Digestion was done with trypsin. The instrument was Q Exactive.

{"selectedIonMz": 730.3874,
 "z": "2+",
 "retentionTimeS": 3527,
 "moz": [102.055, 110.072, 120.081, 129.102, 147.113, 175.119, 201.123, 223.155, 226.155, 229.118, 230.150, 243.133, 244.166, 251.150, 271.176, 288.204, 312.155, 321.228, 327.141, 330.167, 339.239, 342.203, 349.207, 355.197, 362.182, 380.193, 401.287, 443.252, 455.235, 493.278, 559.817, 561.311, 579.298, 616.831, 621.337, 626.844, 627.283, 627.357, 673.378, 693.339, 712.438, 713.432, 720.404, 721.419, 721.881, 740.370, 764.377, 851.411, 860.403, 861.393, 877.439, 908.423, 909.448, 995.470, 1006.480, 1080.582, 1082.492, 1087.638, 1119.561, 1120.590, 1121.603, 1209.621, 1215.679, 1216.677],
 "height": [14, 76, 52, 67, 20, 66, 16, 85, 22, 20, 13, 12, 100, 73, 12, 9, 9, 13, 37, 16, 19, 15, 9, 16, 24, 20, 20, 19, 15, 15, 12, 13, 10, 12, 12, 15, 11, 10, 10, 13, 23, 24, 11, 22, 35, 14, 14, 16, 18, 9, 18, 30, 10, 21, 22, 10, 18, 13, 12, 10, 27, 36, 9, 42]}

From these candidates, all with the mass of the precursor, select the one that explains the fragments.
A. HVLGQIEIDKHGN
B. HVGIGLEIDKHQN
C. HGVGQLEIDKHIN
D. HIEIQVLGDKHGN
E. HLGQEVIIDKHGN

(D)

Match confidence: 0.99
Fragment ions: 327.141 y3, 455.235 y4, 627.283 y6, 740.370 y7, 1080.582 y10, 1209.621 y11, 251.150 b2, 380.193 b3, 493.278 b4, 621.337 b5, 720.404 b6, 362.182 b3-H2O, 626.844 b11-H2O^2+, 223.155 a2, 102.055 imm E, 110.072 imm H